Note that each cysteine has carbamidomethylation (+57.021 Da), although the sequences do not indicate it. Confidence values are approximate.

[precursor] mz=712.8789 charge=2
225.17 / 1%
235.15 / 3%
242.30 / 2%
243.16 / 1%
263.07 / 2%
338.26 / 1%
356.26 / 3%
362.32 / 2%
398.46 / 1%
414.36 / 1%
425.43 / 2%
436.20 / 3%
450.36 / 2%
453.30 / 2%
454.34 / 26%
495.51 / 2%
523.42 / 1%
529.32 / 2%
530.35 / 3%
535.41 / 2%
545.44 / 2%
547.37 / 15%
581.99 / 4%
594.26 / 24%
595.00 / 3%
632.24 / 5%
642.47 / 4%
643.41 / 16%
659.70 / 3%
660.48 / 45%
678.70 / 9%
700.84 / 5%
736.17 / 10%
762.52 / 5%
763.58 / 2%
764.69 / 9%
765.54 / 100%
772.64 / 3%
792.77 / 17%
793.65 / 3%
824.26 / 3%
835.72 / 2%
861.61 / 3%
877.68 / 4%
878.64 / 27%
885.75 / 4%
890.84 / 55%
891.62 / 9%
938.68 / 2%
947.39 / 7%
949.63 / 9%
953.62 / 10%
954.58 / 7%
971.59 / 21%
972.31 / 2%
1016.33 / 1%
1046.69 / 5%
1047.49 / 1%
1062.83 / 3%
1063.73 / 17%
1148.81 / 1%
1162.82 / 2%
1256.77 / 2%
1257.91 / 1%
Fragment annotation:
242.30	y2+
454.34	y4+
765.54	y7+
878.64	y8+
949.63	y9+
1063.73	y10+
1162.82	y11+
581.99	y11++
263.07	b2+
362.32	b3+
547.37	b5+
660.48	b6+
971.59	b9+
861.61	y8-NH3+
1046.69	y10-NH3+
529.32	b5-H2O+
530.35	b5-NH3+
642.47	b6-H2O+
643.41	b6-NH3+
953.62	b9-H2O+
235.15	a2+
Match: DFVNALPTLPDSK(+8.01)
Chance of being right: 99%
Modified residues: a heavy SILAC label on K13 | Elemental formula: C58[13C]6H101N13[15N]2O21 | Theoretical neutral mass: 1423.7438 Da | Error: -0.4 ppm | Explained intensity: 59% | Bond coverage: 7 of 12 | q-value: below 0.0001 | Measured neutral mass: 1423.743 Da | Order not fixed by the main ion series: D1-F2, P7-L9, P10-D11, S12-K13

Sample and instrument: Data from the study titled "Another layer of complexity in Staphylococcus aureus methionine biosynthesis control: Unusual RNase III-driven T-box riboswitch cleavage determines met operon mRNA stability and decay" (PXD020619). The specimen is from Staphylococcus aureus subsp. aureus str. Newman. The sample: strain: Newman; material: cells; medium: chemically defined medium without methionine; treatment: methionine addition after methionine deprivation; dose: 10 mM methionine. Enzyme used for proteolysis: trypsin. MS2 resolution: low (0.5 m/z tolerance).